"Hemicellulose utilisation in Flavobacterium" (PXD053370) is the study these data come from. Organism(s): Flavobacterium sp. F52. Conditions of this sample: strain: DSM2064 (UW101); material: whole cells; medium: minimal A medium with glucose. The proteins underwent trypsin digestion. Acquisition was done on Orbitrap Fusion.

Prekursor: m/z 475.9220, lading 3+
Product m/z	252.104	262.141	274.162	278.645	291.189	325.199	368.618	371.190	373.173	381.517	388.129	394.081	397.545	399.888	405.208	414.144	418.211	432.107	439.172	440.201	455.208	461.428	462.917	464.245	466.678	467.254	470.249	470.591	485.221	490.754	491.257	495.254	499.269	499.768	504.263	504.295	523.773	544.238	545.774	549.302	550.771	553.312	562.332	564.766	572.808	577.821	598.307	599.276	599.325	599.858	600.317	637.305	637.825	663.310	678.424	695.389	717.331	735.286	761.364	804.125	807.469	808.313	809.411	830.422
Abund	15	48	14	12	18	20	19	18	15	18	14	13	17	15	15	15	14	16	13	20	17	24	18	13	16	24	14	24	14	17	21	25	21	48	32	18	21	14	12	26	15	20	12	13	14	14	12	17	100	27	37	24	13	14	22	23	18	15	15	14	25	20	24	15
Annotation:
262.141: y(2) +DK
504.263: y(4) +LE
499.269: y(8)++
599.325: y(10)++ +TV
399.888: y(10)+++
809.411: b(7)
405.208: b(7)++
373.173: y(3)-H2O
600.317: y(5)-NH3
490.754: y(8)-NH3++
470.249: p-NH3+++
Best hit: DITVKDHILEDK (0.90)
Elemental formula: C62H104N16O22
Error: -4.9 ppm
Explained intensity: 26%
Neutral mass: 1424.744 Da
Order not shown by the fragments: D1-I2, T3-V4, K5-H7, L9-E10, D11-K12